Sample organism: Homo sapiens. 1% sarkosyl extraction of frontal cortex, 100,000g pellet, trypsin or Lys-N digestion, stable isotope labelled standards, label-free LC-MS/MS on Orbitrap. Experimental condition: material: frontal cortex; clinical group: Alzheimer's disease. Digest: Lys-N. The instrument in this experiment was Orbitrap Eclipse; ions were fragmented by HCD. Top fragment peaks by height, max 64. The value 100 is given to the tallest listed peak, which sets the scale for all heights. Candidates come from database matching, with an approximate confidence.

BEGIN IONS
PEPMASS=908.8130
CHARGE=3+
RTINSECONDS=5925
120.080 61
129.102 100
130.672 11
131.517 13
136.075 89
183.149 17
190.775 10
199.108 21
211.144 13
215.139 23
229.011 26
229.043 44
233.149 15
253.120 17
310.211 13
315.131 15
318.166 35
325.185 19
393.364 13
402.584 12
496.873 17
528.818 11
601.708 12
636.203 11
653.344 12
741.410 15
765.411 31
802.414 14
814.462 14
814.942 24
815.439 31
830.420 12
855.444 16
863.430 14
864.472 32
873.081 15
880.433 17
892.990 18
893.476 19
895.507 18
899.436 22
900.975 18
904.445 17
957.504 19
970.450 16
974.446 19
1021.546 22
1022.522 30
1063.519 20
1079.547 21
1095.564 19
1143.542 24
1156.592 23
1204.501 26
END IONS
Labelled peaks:
immonium Y	136.075
immonium F	120.080
b(15)++	864.472
b(14)++ 13C	815.439
b(13)++	765.411
b(14)++	814.942
y(2)-H2O	215.139
b(21)-NH3++	1156.592
b(18)++	1021.546
b(17)++	957.504
b(16)++	892.990
y(2)	233.149
GEQ internal	315.131
LVP internal	310.211
Best hit: KFSIRLVPNM[+15.9949]TPEVVGEQVTSYLT, probability 0.90
Chemical formula: C122H198N30O38S | Bonds covered: 7 of 23 | Taxon: Homo sapiens | Measured neutral mass: 2723.417 Da